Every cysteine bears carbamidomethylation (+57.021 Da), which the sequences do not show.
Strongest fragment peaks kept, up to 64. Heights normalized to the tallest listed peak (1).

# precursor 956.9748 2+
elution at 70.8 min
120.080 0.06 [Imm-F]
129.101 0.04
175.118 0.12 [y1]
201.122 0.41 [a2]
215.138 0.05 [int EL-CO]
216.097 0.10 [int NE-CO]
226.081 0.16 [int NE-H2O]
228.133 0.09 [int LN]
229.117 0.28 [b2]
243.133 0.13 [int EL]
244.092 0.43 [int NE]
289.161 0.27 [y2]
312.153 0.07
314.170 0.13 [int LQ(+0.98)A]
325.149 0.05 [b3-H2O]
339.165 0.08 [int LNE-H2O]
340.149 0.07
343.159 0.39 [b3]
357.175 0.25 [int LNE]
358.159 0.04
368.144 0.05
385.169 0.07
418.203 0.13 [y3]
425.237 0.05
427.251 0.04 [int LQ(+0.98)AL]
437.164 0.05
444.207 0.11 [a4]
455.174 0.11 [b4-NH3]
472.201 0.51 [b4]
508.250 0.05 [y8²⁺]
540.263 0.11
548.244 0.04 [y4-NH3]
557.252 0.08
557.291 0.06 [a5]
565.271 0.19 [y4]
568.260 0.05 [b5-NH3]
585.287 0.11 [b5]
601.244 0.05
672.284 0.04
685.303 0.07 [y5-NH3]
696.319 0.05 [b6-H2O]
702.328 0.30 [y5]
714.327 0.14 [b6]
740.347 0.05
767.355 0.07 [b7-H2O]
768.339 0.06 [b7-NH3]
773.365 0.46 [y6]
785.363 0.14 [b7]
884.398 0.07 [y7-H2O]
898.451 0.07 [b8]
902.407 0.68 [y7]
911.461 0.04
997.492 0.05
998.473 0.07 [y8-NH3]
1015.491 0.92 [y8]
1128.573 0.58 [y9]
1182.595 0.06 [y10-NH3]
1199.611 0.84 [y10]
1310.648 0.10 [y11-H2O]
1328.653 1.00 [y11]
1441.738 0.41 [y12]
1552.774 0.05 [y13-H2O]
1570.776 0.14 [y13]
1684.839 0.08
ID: DLNELQ(+0.98)ALIEAHFENR (99%)
PTMs: deamidation on Q6
Calculated monoisotopic mass: 1911.9327 Da
From protein: Troponin T, cardiac muscle (TNNT2, P45379)
Location: 108-123
Residues whose order the peaks leave open: D1-L2

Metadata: This sample is of Homo sapiens origin. Digestion was done with trypsin. Fragmentation was carried out by HCD.